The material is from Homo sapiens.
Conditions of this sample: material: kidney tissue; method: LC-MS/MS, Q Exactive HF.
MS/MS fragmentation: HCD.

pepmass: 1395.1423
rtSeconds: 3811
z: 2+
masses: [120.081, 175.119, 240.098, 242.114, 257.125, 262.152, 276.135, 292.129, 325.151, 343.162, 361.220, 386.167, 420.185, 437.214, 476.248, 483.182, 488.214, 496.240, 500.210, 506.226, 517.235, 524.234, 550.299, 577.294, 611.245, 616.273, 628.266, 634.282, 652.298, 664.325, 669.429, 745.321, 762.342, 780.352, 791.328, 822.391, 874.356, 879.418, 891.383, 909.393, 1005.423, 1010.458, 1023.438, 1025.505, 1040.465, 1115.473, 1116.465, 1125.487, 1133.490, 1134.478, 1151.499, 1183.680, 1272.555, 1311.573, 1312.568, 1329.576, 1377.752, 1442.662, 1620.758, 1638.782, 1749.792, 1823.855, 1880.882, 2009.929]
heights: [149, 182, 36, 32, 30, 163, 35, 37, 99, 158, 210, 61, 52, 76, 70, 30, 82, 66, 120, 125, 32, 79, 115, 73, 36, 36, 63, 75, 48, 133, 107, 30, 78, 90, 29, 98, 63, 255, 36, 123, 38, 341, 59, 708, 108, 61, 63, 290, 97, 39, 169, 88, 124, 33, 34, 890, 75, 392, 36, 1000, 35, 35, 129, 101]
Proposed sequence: SATTYQQEGGQPVIGFDMGGTSTDVSR
Estimated probability: 99%
Not ruled out: none
Formula: C116H181N33O45S; Cleavages seen: 20 of 26; Taxon: Homo sapiens; Precursor neutral mass: 2788.270 Da; Stretches of unproven order: S1-Y5, P12-V13, G20-T21
What each peak is:
1638.782,y16
1329.576,y13
1442.662,y14
1010.458,y10
1125.487,y11
879.418,y9
361.220,y3
175.119,y1
1151.499,b11
262.152,y2
343.162,b4-H2O
120.081,imm. F
664.325,y6
1880.882,y19
506.226,b5-H2O
1272.555,y12
909.393,b8
2009.929,y20
822.391,y8
1133.490,b11-H2O
780.352,b7
524.234,b5
762.342,b7-H2O
634.282,b6-H2O
577.294,y5
476.248,y4
496.240,a5
386.167,QQE internal
1023.438,b10
420.185,YQQ internal
652.298,b6
1134.478,b11-NH3
1005.423,b10-H2O
292.129,YQ internal
891.383,b8-H2O
1620.758,y16-H2O
1823.855,y18
1312.568,y13-H2O isotope
1311.573,y13-H2O
242.114,b3-H2O
257.125,QQ internal